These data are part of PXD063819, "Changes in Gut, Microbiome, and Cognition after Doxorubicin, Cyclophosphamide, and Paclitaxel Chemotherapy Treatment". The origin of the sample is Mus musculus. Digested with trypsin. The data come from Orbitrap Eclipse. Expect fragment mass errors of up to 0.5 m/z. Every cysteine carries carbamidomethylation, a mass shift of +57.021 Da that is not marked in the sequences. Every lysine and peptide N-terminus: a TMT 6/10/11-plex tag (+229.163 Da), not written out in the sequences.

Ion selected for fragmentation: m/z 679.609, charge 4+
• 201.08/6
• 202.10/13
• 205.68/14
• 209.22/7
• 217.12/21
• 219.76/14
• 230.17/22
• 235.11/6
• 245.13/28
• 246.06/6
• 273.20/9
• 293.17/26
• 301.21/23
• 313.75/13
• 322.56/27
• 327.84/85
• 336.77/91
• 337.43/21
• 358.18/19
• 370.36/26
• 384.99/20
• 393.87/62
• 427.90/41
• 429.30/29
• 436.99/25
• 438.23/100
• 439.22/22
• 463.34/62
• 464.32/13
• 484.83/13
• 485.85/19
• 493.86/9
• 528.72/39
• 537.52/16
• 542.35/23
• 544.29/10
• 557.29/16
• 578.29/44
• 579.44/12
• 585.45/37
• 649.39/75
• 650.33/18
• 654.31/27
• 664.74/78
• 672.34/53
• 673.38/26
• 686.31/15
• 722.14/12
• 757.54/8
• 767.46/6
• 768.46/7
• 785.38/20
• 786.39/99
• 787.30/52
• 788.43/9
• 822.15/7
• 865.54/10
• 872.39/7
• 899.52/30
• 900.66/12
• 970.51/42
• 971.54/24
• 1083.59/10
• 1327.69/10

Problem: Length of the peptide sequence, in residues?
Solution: 21 residues.

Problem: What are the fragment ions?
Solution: 219.76 (b2²⁺), 273.20 (a1), 293.17 (b3²⁺), 301.21 (b1), 336.77 (b4²⁺), 358.18 (y1-H2O), 436.99 (b6²⁺), 438.23 (b2), 439.22 (b2 13C), 463.34 (y2), 464.32 (y2 13C), 485.85 (y7²⁺), 493.86 (b7²⁺), 537.52 (b8²⁺), 542.35 (y8²⁺ or y13-H2O³⁺), 557.29 (a3), 578.29 (y3), 579.44 (y3 13C), 585.45 (b3), 649.39 (y4), 650.33 (y4 13C), 654.31 (b4-H2O), 664.74 (y10²⁺), 672.34 (b4), 673.38 (b4 13C), 686.31 (b11-NH3²⁺ or b11-H2O²⁺), 722.14 (y11²⁺), 767.46 (b5-H2O), 768.46 (y5-H2O), 785.38 (b5), 786.39 (y5), 787.30 (y5 13C), 822.15 (y13²⁺), 865.54 (y14²⁺), 872.39 (b6), 899.52 (y6), 900.66 (y6 13C), 970.51 (y7), 971.54 (y7 13C), 1083.59 (y8), 1327.69 (y10)

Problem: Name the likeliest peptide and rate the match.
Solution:
- AHFSISNSAEDPFIAIHADSK (almost certain)

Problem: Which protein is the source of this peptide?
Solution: Pancreatic alpha-amylase 2a5 (Amy2a5, P00688), residues 487 to 507; the same sequence is also encoded elsewhere (other genes: 2).

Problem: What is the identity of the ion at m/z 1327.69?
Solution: The ion y10 gives the peak at m/z 1327.69; it corresponds to the last 10 residues (PFIAIHADSK), charge 1+.

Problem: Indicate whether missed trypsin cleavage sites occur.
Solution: None.

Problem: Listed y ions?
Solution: y2, y3, y4, y5, y6, y7, y8, y10, y11, y13 and y14.